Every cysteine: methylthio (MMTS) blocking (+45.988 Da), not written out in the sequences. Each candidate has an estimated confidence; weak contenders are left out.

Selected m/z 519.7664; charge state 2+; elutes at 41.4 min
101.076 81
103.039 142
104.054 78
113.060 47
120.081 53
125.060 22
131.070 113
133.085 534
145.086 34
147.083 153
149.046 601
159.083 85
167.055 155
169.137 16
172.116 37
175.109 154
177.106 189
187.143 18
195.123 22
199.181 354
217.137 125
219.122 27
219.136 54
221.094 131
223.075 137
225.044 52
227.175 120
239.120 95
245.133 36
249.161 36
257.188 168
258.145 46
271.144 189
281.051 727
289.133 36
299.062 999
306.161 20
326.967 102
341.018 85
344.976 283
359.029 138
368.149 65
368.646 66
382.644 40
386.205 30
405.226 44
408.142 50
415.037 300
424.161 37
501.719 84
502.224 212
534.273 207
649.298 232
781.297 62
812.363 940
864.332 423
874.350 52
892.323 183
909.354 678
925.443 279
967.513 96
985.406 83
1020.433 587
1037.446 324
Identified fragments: 306.16 = y2+ +MR, 405.23 = y3+ +V, 534.27 = y4+ +E, 649.30 = y5+ +D, 812.36 = y6+ +Y, 925.44 = y7+ +L, 227.18 = b2+ +IL, 289.13 = y2-NH3+, 199.18 = a2+, 104.05 = imm M
Proposed peptide: ILYDEVMR
Probability: 0.99
Precursor error: -3.2 ppm; Intensity explained: 20%; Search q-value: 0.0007; Precursor neutral mass: 1037.518 Da; Termini: one end was not made by the enzyme

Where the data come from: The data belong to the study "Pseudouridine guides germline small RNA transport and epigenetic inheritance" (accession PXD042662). Organism of origin: Arabidopsis thaliana. The sample: extract: anti-GFP immunoprecipitation. Enzyme used for proteolysis: trypsin. The peptides were measured on Orbitrap Exploris 480.